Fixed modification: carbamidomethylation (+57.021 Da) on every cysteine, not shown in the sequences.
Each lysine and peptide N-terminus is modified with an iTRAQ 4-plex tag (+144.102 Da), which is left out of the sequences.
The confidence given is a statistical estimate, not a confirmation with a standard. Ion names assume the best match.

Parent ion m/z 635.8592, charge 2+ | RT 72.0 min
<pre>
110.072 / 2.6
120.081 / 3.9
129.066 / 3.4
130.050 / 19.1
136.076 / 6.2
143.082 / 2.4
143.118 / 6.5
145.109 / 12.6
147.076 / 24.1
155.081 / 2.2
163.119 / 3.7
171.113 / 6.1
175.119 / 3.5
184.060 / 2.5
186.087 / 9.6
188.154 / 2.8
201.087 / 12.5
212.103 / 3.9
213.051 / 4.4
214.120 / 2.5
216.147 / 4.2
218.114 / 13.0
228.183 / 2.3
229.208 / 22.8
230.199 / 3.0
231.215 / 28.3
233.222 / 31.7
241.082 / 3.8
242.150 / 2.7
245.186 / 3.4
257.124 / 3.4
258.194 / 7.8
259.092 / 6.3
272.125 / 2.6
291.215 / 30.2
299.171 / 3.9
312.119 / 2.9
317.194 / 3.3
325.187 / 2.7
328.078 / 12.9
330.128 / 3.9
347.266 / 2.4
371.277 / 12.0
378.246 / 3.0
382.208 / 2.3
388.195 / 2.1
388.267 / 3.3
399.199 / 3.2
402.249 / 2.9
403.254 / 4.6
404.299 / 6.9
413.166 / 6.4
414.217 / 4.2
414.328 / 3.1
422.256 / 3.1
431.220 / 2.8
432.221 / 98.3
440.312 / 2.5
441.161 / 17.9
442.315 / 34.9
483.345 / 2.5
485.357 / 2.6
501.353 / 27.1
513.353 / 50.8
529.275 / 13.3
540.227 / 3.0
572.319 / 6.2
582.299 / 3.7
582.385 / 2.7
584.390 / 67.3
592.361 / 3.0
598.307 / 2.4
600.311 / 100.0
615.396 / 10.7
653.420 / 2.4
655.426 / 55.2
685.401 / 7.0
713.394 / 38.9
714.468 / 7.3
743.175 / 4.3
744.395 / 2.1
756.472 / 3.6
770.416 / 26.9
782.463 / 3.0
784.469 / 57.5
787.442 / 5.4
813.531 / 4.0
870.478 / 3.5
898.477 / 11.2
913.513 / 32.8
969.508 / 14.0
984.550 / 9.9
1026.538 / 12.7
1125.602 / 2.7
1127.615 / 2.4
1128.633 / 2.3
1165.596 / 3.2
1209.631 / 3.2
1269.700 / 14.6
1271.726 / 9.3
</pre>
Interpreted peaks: 245.19 [y2] | 216.15 [b1] | 317.19 [b2] | 432.22 [b3] | 529.28 [b4] | 600.31 [b5] | 713.39 [b6] | 770.42 [b7] | 898.48 [b8] | 969.51 [b9] | 1026.54 [b10] | 582.30 [b5-H2O] | 188.15 [a1] | 572.32 [a5] | 685.40 [a6] | 870.48 [a8] | 242.15 [internal ALG] | 257.12 [internal GQA] | 299.17 [internal LGQ] | 145.11 [cleaved tag]
Peptide: ATDPALGQAGLL [0.99]
Modifications: only the fixed ones
Chemical formula: C53[13C]3H95N14[15N]O18
Precursor mass error: -0.9 ppm
Cleavages seen: 10 of 11
Taxon: Neisseria gonorrhoeae
Order not shown by the fragments: none

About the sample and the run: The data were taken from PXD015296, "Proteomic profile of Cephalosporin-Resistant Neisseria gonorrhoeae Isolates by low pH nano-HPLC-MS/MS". The specimen is from Neisseria gonorrhoeae. Conditions of this sample: material: cells; medium: GC agar; time: 20 h growth; extract: whole-cell lysate, tryptic peptides; itraq channels: reference strain ATCC 49226 (114) and three cephalosporin-resistant clinical isolates (115, 116, 117). Proteolysis was carried out with trypsin. Spectra from Q Exactive.